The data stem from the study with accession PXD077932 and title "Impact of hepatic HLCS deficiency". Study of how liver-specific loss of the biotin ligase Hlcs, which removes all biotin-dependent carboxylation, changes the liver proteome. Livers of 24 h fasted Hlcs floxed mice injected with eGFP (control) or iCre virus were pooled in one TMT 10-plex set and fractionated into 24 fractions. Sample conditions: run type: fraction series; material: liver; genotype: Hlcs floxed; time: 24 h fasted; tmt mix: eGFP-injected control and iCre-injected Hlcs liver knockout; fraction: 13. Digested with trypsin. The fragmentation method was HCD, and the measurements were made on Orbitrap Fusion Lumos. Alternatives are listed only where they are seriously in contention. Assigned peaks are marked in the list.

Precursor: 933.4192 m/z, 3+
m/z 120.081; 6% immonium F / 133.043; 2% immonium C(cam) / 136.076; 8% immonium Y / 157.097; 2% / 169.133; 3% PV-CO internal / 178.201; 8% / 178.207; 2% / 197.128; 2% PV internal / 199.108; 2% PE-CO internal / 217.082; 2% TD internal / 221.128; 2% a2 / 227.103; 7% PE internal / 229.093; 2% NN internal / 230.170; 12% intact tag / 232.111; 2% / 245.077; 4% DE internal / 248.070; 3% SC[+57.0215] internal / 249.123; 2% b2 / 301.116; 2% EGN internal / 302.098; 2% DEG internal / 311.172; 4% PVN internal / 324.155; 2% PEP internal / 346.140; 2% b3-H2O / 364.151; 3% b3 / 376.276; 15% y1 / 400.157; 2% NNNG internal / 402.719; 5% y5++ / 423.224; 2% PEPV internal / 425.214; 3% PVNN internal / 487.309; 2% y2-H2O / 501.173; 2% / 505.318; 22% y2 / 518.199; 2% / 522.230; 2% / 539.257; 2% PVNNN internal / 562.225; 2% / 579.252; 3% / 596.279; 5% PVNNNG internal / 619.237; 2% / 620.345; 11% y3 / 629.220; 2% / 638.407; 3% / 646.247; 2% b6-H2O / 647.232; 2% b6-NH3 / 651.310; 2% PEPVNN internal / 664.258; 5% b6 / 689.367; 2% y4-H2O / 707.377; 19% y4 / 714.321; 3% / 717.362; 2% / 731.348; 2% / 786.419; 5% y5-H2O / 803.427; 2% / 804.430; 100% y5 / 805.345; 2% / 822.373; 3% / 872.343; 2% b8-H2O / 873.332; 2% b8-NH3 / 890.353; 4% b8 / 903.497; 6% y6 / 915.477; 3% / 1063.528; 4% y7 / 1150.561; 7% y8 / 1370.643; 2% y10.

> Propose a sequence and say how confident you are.
1. FTDEGNPEPVNNNGYSC[+57.0215]VPSDEK[+229.1629] | 0.99

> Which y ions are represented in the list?
y1, y2, y3, y4, y5, y6, y7, y8 and y10.

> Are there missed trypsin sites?
No missed cleavages.

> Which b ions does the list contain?
b2, b3, b6 and b8.

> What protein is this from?
Solute carrier organic anion transporter family member 1B2 (Slco1b2, Q9JJL3), residues 661 to 683.